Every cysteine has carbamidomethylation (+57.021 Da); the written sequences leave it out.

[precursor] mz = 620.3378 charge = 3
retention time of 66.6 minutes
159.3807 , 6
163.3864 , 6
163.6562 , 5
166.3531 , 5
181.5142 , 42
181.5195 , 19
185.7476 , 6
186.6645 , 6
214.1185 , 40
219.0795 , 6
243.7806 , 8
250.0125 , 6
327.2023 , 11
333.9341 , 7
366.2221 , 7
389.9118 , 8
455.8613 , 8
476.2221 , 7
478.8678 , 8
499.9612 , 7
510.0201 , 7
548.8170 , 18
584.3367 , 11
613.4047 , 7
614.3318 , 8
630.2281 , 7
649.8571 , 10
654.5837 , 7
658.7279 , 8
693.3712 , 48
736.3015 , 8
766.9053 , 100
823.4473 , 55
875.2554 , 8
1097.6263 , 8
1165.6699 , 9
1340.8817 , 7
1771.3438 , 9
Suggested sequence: GGVLFSMAPWRNPLSVK
Posterior probability: 0.90
Other possibilities: none
Modifications: none | Calculated monoisotopic mass: 1857.9924 Da | Mass error: -0.4 ppm | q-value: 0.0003 | Protein match: Uncharacterized protein (CHLRE_06g291850v5, A0A2K3DQB9) | Position in protein: 350-366 | Order not fixed by the main ion series: G1-V3, P9-K17
Ion assignments:
  214.1185 b3
  219.0795 SM internal
  327.2023 b4
  548.8170 y9++
  584.3367 y10++
  614.3318 parent-H2O+++
  649.8571 y11++
  693.3712 y12++
  766.9053 y13++
  823.4473 y14++

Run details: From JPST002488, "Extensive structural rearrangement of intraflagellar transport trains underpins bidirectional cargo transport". The material is from Chlamydomonas reinhardtii. Recorded for this sample: strain: CC-4422 (dhc1b-3, mt+); genotype: dhc1b-3 temperature-sensitive dynein-2 heavy chain mutant; material: cilia; treatment: 34 °C for 10 hours, in situ DSSO cross-linking; medium: Tris-acetate-phosphate (TAP); extract: DSSO cross-linked peptides, size exclusion chromatography fraction; fraction: SEC C4. Proteolytic enzyme: trypsin. Mass spectrometer used: Orbitrap Eclipse.